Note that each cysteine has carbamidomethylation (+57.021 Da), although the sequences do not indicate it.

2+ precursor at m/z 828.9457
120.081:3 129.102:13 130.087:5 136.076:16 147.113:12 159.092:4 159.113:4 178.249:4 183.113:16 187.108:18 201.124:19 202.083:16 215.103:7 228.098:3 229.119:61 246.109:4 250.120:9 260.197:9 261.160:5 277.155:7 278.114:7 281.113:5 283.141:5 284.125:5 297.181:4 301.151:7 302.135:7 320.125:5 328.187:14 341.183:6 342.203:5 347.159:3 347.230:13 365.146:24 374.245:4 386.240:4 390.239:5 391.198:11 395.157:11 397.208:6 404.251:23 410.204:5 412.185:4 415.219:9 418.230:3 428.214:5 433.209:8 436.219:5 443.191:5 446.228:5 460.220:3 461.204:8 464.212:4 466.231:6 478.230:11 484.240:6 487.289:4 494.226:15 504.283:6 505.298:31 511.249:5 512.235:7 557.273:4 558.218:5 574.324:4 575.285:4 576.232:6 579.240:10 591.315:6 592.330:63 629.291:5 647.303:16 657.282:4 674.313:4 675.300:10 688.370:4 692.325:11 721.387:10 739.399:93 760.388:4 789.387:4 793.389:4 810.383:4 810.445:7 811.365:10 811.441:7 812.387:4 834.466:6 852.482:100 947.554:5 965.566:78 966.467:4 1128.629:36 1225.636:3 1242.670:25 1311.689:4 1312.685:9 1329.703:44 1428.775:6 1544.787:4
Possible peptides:
- LDVSNYLLFSTGSLK (0.99)
PTMs: none
Chemical formula: C76H121N17O24
Theoretical neutral mass: 1655.8770 Da
Error: -0.1 ppm
Bond coverage: 13 of 14
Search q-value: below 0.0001
Order taken from the database: L1-D2
Ions assigned: y1 at 147.113, y2 at 260.197, y3 at 347.230, y4 at 404.251, y5 at 505.298, y6 at 592.330, y7 at 739.399, y8 at 852.482, y9 at 965.566, y10 at 1128.629, y11 at 1242.670, y12 at 1329.703, y13 at 1428.775, b2 at 229.119, b3 at 328.187, b4 at 415.219, b6 at 692.325, y1-H2O at 129.102, y1-NH3 at 130.087, y4-H2O at 386.240, y5-H2O at 487.289, y6-H2O at 574.324, y7-H2O at 721.387, y8-H2O at 834.466, y8-NH3++ at 418.230, y9-H2O at 947.554, y11-NH3 at 1225.636, y12-H2O at 1311.689, y12-NH3 at 1312.685, b4-H2O at 397.208, b5-H2O at 511.249, b5-NH3 at 512.235, b6-H2O at 674.313, b6-NH3 at 675.300, a2 at 201.124, int(VS-CO) at 159.113, int(VS) at 187.108, int(SN) at 202.083, int(DV) at 215.103, int(STG-H2O) at 228.098, int(STG) at 246.109, int(NY-CO) at 250.120, int(LF) at 261.160, int(YL) at 277.155, int(NY) at 278.114, int(VSN-H2O) at 283.141, int(DVS-H2O) at 284.125, int(VSN) at 301.151, int(DVS) at 302.135, int(SNY) at 365.146, int(LLF) at 374.245, int(YLL) at 390.239, int(NYL) at 391.198, int(VSNY) at 464.212, int(SNYL) at 478.230, int(NYLL) at 504.283, immonium F at 120.081, immonium Y at 136.076

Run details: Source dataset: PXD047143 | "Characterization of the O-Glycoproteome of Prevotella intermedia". The sample was obtained from Prevotella intermedia ATCC 25611 = DSM 20706. The sample: strain: ATCC 25611. Protein digestion was performed with trypsin. The experiment used Orbitrap Fusion Lumos as its mass spectrometer.